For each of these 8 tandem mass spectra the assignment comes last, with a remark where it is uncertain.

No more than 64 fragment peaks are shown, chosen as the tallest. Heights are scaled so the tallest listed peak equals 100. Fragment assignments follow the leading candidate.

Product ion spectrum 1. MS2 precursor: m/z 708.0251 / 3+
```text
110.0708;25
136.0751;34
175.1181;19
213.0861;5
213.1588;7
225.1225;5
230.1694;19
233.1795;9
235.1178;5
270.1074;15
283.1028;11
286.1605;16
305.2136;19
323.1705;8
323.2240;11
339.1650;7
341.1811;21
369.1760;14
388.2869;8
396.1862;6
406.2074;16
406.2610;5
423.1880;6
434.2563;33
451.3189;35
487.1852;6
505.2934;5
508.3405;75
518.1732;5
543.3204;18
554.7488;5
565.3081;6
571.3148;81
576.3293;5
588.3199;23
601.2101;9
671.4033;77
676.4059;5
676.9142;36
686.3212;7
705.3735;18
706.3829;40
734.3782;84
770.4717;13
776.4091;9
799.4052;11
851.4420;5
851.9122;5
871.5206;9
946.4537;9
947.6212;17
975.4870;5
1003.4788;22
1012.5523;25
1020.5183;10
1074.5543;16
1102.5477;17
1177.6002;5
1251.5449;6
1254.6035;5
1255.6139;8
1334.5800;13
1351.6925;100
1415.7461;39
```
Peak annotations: 451.3189 = y1; 508.3405 = y2; 671.4033 = y3; 770.4717 = y4; 871.5206 = y5; 1020.5183 = y6; 434.2563 = b1; 571.3148 = b2; 286.1605 = b2++; 734.3782 = b3; 946.4537 = b5; 1003.4788 = b6; 1102.5477 = b7; 1251.5449 = b8; 1334.5800 = b9-H2O; 406.2610 = a1; 543.3204 = a2; 706.3829 = a3; 975.4870 = a6; 1074.5543 = a7; 213.0861 = int PN[+0.9840]; 270.1074 = int PN[+0.9840]G; 369.1760 = int PN[+0.9840]GV; 518.1732 = int PN[+0.9840]GVC[+45.9877]; 110.0708 = imm H; 136.0751 = imm Y; 305.2136 = intact tag
Call: [+304.2071]-EHYPN[+0.9840]GVC[+45.9877]TVYGK[+304.2071], probability 0.85

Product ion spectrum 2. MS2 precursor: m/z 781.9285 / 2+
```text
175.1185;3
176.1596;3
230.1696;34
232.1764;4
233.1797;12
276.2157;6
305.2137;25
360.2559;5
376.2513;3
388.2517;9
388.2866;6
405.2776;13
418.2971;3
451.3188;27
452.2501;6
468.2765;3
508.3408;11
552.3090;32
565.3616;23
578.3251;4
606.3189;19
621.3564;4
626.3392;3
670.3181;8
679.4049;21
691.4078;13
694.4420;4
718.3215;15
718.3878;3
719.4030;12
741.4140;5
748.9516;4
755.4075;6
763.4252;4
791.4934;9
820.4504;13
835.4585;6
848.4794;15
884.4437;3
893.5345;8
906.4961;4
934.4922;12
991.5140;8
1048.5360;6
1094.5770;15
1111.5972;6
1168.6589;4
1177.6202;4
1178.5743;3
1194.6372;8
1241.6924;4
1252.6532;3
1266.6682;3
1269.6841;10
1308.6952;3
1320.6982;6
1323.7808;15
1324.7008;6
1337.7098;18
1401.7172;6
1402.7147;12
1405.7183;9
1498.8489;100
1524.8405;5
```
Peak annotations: 451.3188 = y1; 508.3408 = y2; 565.3616 = y3; 679.4049 = y4; 893.5345 = y6; 1111.5972 = y7; 452.2501 = b1; 670.3181 = b2; 884.4437 = b4; 763.4252 = y5-NH3; 1094.5770 = y7-NH3; 606.3189 = b2-CH4SO; 719.4030 = b3-CH4SO; 820.4504 = b4-CH4SO; 934.4922 = b5-CH4SO; 991.5140 = b6-CH4SO; 1048.5360 = b7-CH4SO; 755.4075 = a3; 305.2137 = intact tag
Call: (tmtpro)-M(ox)W(diox)ITNGGK(tmtpro), probability 0.90
Modified residues: a TMTpro tag on the N-terminus, oxidation on M1, dioxidation on W2 and a TMTpro tag on K8
Chemical formula: C56[13C]14H113N13[15N]4O20S
Calculated mass: 1561.8420 Da
Matched intensity: 35%

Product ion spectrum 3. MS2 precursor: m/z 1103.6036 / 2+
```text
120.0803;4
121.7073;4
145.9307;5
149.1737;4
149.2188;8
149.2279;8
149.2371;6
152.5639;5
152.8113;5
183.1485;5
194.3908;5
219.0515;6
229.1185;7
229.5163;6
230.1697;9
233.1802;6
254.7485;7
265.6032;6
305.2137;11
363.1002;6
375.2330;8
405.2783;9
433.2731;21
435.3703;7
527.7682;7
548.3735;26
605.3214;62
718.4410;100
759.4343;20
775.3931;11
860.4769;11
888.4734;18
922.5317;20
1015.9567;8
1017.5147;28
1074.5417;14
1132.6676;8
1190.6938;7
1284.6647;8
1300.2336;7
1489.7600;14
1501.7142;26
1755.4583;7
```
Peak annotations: 548.3735 = y2; 718.4410 = y4; 922.5317 = y6; 1132.6676 = y8; 433.2731 = b1; 605.3214 = b3; 775.3931 = b5; 888.4734 = b6; 1017.5147 = b7; 1074.5417 = b8; 1284.6647 = b10; 405.2783 = a1; 860.4769 = a6; 120.0803 = imm F; 305.2137 = intact tag
Call: (tmtpro)-QGDP(ox)GIEGPIGFP(ox)GPK(tmtpro), probability 0.75

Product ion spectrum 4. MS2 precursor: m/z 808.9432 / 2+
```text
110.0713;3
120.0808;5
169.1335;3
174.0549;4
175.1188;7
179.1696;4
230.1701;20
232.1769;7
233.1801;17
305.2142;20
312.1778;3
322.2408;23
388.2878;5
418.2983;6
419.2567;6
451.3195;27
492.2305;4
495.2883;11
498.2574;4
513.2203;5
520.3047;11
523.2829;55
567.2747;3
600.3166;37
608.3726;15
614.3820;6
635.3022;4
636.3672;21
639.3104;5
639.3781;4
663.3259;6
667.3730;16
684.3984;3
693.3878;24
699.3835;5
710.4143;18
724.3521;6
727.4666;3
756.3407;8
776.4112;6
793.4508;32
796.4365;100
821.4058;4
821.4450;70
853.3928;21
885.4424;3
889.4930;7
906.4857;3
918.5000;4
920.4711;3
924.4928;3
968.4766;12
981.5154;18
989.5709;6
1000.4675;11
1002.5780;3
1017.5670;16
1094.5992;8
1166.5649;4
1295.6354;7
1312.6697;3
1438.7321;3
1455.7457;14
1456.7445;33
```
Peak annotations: 451.3195 = y1; 600.3166 = y2; 699.3835 = y3; 796.4365 = y4; 924.4928 = y5; 981.5154 = y6; 1094.5992 = y7; 523.2829 = b1; 636.3672 = b2; 693.3878 = b3; 821.4450 = b4; 918.5000 = b5; 1017.5670 = b6; 1166.5649 = b7; 495.2883 = a1; 608.3726 = a2; 793.4508 = a4; 989.5709 = a6; 305.2142 = intact tag
Call: [+304.2071]-W[+31.9898]IGQPVC[+45.9877]K[+304.2071], probability 0.40

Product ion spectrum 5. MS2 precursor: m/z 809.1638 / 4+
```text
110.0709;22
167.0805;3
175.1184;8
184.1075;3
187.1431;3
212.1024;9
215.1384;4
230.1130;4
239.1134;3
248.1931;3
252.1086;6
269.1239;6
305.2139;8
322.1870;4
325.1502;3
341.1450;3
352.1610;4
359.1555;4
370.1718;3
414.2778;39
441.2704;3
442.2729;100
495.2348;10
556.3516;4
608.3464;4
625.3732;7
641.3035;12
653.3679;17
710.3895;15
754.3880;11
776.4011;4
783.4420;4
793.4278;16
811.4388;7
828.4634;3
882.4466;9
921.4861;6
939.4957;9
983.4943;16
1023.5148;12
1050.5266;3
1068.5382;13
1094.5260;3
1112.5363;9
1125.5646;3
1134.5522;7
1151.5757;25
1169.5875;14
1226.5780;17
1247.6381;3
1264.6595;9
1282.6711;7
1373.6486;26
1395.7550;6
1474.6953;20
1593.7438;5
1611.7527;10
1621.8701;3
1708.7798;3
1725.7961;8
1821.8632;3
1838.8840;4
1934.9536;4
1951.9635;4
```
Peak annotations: 175.1184 = y1; 322.1870 = y2; 641.3035 = y4; 754.3880 = y5; 882.4466 = y6; 983.4943 = y7; 1112.5363 = y8; 1226.5780 = y9; 1373.6486 = y10; 1474.6953 = y11; 1611.7527 = y12; 1725.7961 = y13; 1838.8840 = y14; 1951.9635 = y15; 442.2729 = b1; 653.3679 = b3; 710.3895 = b4; 811.4388 = b5; 939.4957 = b6; 1068.5382 = b7; 1169.5875 = b8; 1282.6711 = b9; 1395.7550 = b10; 495.2348 = y3-NH3; 1094.5260 = y8-H2O; 1593.7438 = y12-H2O; 1708.7798 = y13-NH3; 1821.8632 = y14-NH3; 1934.9536 = y15-NH3; 793.4278 = b5-H2O; 921.4861 = b6-H2O; 1050.5266 = b7-H2O; 1151.5757 = b8-H2O; 1264.6595 = b9-H2O; 414.2778 = a1; 625.3732 = a3; 783.4420 = a5; 184.1075 = int PN-CO; 187.1431 = int TI-CO; 212.1024 = int PN; 215.1384 = int TI; 230.1130 = int TQ; 239.1134 = int HT; 252.1086 = int NH; 269.1239 = int PNG; 341.1450 = int TQE-H2O; 359.1555 = int TQE; 370.1718 = int PNGT; 110.0709 = imm H; 305.2139 = intact tag
Call: (tmtpro)-HPNGTQETILLNHTFNETQIEW(kyn)FR, probability 0.90
Modified residues: a TMTpro tag on the N-terminus and oxidation to kynurenine on W22
Chemical formula: C138[13C]7H218N38[15N]2O44
Calculated mass: 3232.6226 Da
Matched intensity: 90%

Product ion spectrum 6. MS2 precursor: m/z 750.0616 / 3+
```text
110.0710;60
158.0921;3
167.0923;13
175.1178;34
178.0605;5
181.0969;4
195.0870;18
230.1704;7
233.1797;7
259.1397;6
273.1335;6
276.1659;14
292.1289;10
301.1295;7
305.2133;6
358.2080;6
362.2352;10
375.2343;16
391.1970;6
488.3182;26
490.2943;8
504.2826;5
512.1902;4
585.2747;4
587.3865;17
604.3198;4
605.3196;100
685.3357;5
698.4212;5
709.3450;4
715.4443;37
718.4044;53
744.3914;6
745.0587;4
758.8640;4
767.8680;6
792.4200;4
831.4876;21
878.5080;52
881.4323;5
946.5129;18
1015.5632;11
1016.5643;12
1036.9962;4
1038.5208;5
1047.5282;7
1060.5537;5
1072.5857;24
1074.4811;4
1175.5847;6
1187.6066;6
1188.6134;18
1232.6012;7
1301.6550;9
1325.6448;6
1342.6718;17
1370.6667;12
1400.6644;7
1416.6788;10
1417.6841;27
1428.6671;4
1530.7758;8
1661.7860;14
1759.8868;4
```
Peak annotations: 175.1178 = y1; 276.1659 = y2; 375.2343 = y3; 488.3182 = y4; 587.3865 = y5; 715.4443 = y6; 878.5080 = y7; 1015.5632 = y8; 1072.5857 = y9; 1187.6066 = y10; 1301.6550 = y11; 1416.6788 = y12; 362.2352 = b1; 490.2943 = b2; 605.3196 = b3; 718.4044 = b4; 831.4876 = b5; 946.5129 = b6; 1060.5537 = b7; 1175.5847 = b8; 1232.6012 = b9; 685.3357 = b10++; 158.0921 = y1-NH3; 259.1397 = y2-NH3; 358.2080 = y3-NH3; 698.4212 = y6-NH3; 167.0923 = int GH-CO; 195.0870 = int GH; 273.1335 = int HY-CO; 292.1289 = int YQ; 301.1295 = int HY; 391.1970 = int YQV; 504.2826 = int YQVI; 110.0710 = imm H; 305.2133 = intact tag; 1016.5643 = y8 isotope; 1188.6134 = y10 isotope; 1417.6841 = y12 isotope
Call: (tmtpro)-GQDLIDNN(deam)GHYQVIVTR as its M+1 isotope, probability 0.90
Modified residues: a TMTpro tag on the N-terminus and deamidation on N8
Chemical formula: C91[13C]7H156N26[15N]2O32
Calculated mass: 2246.1616 Da
Matched intensity: 81%

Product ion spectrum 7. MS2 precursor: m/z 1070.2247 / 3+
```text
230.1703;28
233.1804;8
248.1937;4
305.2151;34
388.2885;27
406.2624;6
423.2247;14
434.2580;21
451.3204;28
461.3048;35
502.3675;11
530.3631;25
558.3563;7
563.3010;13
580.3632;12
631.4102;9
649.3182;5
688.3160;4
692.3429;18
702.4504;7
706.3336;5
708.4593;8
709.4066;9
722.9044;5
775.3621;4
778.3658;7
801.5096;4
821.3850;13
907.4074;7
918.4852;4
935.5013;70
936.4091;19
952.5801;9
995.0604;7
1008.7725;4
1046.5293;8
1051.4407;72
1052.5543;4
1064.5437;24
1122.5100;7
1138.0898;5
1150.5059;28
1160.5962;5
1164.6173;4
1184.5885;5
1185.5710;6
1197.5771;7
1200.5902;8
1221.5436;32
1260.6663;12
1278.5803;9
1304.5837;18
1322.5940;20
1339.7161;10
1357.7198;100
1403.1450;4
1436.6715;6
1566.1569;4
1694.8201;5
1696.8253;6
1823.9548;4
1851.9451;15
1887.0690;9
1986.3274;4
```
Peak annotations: 451.3204 = y1; 580.3632 = y2; 709.4066 = y3; 935.5013 = y5; 1064.5437 = y6; 1260.6663 = y8; 1357.7198 = y9; 1887.0690 = y11; 434.2580 = b1; 563.3010 = b2; 692.3429 = b3; 821.3850 = b4; 936.4091 = b5; 1051.4407 = b6; 1150.5059 = b7; 1221.5436 = b8; 1322.5940 = b9; 1851.9451 = b11; 1046.5293 = y6-H2O; 1339.7161 = y9-H2O; 1304.5837 = b9-H2O; 406.2624 = a1; 1122.5100 = a7; 1823.9548 = a11; 423.2247 = int PPVE; 502.3675 = int PK(tmtpro)-CO; 530.3631 = int PK(tmtpro); 631.4102 = int TPK(tmtpro); 649.3182 = int PPVEPE; 702.4504 = int ATPK(tmtpro); 952.5801 = int PK(tmtpro)PPVE; 305.2151 = intact tag
Call: (tmtpro)-EEEEDDVATPK(tmtpro)PPVEPEEEK(tmtpro), probability 0.99
Modified residues: a TMTpro tag on the N-terminus, a TMTpro tag on K11 and a TMTpro tag on K20
Chemical formula: C121[13C]21H225N25[15N]6O51
Calculated mass: 3207.6492 Da
Matched intensity: 73%

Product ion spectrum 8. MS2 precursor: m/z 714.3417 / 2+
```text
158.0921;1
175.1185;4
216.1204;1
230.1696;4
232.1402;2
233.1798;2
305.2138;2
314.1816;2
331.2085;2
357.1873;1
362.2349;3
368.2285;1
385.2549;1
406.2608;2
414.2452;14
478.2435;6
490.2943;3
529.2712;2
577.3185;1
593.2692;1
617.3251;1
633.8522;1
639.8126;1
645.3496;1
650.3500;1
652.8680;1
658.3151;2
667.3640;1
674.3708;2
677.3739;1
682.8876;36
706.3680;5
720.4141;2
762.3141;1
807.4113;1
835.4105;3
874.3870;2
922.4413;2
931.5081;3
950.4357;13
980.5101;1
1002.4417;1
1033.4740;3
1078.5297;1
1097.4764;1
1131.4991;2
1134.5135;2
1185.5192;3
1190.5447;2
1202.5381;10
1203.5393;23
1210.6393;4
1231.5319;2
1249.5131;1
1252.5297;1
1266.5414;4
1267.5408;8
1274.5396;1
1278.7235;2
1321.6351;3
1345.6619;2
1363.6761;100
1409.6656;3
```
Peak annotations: 175.1185 = y1; 232.1402 = y2; 331.2085 = y3; 478.2435 = y4; 593.2692 = y5; 362.2349 = b1; 490.2943 = b2; 706.3680 = b4; 835.4105 = b5; 950.4357 = b6; 1097.4764 = b7; 158.0921 = y1-NH3; 314.1816 = y3-NH3; 414.2452 = y4-CH4SO; 529.2712 = y5-CH4SO; 658.3151 = y6-CH4SO; 874.3870 = y8-CH4SO; 1002.4417 = y9-CH4SO; 1033.4740 = b7-CH4SO; 807.4113 = a5; 922.4413 = a6; 305.2138 = intact tag
Call: (tmtpro)-GQSEEDM(ox)VGR, probability 0.90
Modified residues: a TMTpro tag on the N-terminus and oxidation on M7
Chemical formula: C50[13C]7H95N15[15N]2O23S
Calculated mass: 1426.6683 Da
Matched intensity: 24%

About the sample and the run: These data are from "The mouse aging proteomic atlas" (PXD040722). Sample origin: Mus musculus. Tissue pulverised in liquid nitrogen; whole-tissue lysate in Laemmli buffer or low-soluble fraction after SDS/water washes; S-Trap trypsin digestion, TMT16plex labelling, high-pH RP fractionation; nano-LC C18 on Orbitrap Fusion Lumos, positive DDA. The peptides result from digestion with trypsin. Instrument = Orbitrap Fusion Lumos.